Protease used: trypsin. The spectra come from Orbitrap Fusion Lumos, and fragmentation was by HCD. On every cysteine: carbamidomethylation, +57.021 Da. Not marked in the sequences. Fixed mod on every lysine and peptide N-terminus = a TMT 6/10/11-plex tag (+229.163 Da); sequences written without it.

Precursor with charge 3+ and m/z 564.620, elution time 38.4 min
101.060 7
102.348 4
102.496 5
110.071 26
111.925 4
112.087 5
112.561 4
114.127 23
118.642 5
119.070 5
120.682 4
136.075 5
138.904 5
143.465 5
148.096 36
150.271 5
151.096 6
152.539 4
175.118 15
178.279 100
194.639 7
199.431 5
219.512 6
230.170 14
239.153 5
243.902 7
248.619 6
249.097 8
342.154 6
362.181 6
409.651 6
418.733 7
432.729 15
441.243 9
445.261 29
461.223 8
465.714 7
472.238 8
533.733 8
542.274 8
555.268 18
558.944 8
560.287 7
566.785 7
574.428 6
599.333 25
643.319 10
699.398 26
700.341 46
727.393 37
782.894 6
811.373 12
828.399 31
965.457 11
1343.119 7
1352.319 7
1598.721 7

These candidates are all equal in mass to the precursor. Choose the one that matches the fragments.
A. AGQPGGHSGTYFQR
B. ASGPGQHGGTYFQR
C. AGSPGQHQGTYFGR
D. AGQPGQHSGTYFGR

Final answer: C, AGSPGQHQGTYFGR.

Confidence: 0.99
Peak assignments:
y1 175.12
y4 542.27
y5 643.32
y6 700.34
y7 828.40
y8 965.46
b3 445.26
b5 599.33
b6 727.39
b7++ 432.73
y3-NH3 362.18
y7-NH3 811.37
b10-H2O++ 566.79
a6 699.40
p-NH3+++ 558.94
immonium H 110.07
immonium R-NH3 112.09
immonium Y 136.08
whole tag 230.17